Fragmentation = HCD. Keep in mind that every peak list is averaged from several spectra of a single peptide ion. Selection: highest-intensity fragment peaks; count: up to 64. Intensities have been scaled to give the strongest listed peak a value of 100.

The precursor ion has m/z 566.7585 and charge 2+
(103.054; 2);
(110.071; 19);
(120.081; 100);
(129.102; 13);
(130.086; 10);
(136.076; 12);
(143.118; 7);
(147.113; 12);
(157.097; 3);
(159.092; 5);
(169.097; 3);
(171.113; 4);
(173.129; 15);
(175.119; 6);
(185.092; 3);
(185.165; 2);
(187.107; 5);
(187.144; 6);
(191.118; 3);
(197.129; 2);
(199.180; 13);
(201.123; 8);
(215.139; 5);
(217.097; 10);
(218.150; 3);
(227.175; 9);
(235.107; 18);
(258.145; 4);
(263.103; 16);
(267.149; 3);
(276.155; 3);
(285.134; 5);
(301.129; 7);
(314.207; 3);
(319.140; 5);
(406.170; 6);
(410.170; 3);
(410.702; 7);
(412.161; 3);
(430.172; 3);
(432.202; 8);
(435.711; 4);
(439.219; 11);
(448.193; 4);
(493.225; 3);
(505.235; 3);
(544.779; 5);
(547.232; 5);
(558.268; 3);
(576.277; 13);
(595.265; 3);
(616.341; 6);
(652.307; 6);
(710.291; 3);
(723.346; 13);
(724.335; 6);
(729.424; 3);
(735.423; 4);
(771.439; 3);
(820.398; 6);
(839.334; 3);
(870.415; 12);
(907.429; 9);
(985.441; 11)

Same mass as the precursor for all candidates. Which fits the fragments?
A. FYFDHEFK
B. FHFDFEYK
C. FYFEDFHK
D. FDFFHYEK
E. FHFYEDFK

Candidate D: FDFFHYEK.

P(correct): 0.99
Marked peaks: y_1 = 147.113 | y_2 = 276.155 | y_3 = 439.219 | y_4 = 576.277 | y_5 = 723.346 | y_6 = 870.415 | y_6^2 = 435.711 | y_7 = 985.441 | y_7^2 = 493.225 | b_2 = 263.103 | b_3 = 410.170 | y_1-18 = 129.102 | y_1-17 = 130.086 | y_2-18 = 258.145 | y_4-18 = 558.268 | a_2 = 235.107 | int(FH) = 285.134 | int(HY) = 301.129 | int(HYE-18) = 412.161 | int(HYE) = 430.172 | int(FFH) = 432.202 | int(FHY) = 448.193 | int(DFFH) = 547.232 | int(FFHY) = 595.265 | imm(H) = 110.071 | imm(F) = 120.081 | imm(Y) = 136.076